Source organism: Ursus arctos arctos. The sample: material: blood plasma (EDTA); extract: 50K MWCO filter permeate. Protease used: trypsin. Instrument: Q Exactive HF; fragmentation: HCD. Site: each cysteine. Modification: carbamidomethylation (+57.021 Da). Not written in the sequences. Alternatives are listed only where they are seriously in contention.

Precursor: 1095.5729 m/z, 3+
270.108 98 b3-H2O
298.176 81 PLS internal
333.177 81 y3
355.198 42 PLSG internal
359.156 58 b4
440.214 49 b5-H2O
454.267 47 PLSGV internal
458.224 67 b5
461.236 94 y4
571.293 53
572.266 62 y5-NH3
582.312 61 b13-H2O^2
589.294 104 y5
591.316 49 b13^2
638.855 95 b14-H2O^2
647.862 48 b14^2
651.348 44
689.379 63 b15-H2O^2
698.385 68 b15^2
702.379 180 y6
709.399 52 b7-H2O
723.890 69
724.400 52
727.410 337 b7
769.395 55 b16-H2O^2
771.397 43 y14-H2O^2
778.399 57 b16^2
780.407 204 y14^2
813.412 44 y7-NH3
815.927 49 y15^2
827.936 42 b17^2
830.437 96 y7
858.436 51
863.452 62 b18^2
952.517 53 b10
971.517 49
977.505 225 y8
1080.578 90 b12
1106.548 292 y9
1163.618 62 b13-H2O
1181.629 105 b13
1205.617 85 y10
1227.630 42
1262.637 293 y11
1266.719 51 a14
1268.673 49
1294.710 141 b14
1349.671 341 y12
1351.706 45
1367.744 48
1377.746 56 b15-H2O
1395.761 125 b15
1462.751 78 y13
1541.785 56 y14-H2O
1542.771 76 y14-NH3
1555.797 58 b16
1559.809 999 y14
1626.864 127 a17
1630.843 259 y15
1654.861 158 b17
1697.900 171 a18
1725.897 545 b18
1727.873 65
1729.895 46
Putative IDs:
  ESAAVLRPGAGATLTCVAPLSGVEFQLQQGEK | almost certain, 99%
Mods: only the fixed ones; Elemental formula: C142H234N40O47S; Calculated mass: 3283.6871 Da; Explained intensity: 92%; Order not fixed by the main ion series: E1-A4, L6-R7, P8-A10, G11-A12, G30-K32